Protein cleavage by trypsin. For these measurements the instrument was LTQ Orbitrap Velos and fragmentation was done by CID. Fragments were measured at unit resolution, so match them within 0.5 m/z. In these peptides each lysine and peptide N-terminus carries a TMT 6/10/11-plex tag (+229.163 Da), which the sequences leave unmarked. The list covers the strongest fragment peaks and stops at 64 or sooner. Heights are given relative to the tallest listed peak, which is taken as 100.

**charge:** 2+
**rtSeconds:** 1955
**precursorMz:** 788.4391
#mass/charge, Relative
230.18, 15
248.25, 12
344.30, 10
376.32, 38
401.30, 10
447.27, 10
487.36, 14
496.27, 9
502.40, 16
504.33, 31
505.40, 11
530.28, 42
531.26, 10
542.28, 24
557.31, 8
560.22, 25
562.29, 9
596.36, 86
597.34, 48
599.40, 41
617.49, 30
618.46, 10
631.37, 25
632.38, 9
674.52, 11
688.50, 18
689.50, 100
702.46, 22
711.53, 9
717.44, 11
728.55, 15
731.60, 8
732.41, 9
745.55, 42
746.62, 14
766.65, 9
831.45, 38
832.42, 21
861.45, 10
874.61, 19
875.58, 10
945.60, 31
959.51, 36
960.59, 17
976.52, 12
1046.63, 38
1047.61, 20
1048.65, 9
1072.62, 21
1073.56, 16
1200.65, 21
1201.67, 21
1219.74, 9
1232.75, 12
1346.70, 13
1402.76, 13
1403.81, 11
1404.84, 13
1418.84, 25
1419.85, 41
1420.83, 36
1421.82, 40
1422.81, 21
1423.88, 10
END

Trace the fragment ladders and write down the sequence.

Neutral mass 1574.864 Da (precursor m/z 788.4391, 2+).

The y series is read from the C-terminus and starts from water plus a proton (19.018):
y1 376.32: +357.30 = K(+229.16)
y2 504.33: +128.01 = Q
y3 617.49: +113.16 = L/I
y4 745.55: +128.06 = Q
y5 874.61: +129.06 = E
y6 945.60: +70.99 = A
y7 1046.63: +101.03 = T
y 1232.75: +186.12 = maybe W, or A + D, or E + G, or S + V; order not shown
Gap between the last y ion and the whole peptide (MH+): 343.12 = N with the terminal +229.16

Beginning at a proton (1.007), read the b ions from the N-terminus:
b1 344.30: +343.29 = N with the terminal +229.16
b2 401.30: +57.00 = G
b3 530.28: +128.98 = E
b4 631.37: +101.09 = T
b5 702.46: +71.09 = A
b6 831.45: +128.99 = E
b7 959.51: +128.06 = Q
b8 1072.62: +113.11 = L/I
b9 1200.65: +128.03 = Q
The gap from the last b ion to the whole peptide (MH+, less water) is 357.21, which corresponds to K(+229.16)

We match the spectrum to NGETAEQLQK, calculated mass 1574.867 Da. Note that the steps do not separate L from I.

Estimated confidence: very strong
Matched peaks: {"344.30": "b1", "376.32": "y1", "401.30": "b2", "487.36": "y2-NH3", "502.40": "a3", "504.33": "y2", "505.40": "y2 M+1", "530.28": "b3", "531.26": "b3 M+1", "599.40": "y3-H2O", "617.49": "y3", "618.46": "y3 M+1", "631.37": "b4", "632.38": "b4 M+1", "702.46": "b5", "728.55": "y4-NH3", "745.55": "y4", "746.62": "y4 M+1", "831.45": "b6", "832.42": "b6 M+1", "874.61": "y5", "875.58": "y5 M+1", "945.60": "y6", "959.51": "b7", "960.59": "b7 M+1", "1046.63": "y7", "1047.61": "y7 M+1", "1072.62": "b8", "1073.56": "b8 M+1", "1200.65": "b9", "1232.75": "y9"}